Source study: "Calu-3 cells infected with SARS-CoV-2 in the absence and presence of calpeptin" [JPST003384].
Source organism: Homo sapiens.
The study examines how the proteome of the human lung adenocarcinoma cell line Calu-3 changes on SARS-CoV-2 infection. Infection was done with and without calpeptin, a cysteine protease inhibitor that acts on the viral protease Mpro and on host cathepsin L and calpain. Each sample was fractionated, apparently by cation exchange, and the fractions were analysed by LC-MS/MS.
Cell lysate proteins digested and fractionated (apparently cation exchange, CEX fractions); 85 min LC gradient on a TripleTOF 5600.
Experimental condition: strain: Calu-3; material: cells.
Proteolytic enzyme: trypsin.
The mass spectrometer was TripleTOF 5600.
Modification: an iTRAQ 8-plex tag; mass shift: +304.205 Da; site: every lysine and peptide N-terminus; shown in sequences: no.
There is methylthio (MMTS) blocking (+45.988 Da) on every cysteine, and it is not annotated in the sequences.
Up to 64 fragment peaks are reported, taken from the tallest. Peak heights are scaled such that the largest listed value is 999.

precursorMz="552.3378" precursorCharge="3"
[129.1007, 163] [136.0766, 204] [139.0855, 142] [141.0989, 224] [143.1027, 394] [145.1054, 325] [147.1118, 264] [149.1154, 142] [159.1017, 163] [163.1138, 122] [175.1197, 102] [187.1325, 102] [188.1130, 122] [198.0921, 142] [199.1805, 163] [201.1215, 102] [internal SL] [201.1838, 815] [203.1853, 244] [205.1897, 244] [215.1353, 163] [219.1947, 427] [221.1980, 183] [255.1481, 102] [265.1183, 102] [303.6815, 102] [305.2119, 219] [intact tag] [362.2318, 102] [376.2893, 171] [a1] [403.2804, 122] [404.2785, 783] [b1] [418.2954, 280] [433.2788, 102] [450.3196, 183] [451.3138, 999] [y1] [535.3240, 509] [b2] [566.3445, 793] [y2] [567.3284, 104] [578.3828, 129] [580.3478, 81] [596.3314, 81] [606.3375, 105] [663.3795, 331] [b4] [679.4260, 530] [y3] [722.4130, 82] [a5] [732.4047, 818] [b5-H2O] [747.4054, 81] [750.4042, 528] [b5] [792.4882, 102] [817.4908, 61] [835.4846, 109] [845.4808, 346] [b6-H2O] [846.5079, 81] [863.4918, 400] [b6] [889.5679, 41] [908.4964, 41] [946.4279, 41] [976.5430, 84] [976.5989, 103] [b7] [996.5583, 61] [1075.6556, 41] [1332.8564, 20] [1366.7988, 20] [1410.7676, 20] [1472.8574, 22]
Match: VMAGSLLLDK [high, 99%]
Chemical formula: C60[13C]14H131N17[15N]2O20S
Calculated mass: 1653.9949 Da
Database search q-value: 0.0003
Source protein: Cytoplasmic FMR1-interacting protein 1 (CYFIP1, Q7L576)
Protein's organism: Homo sapiens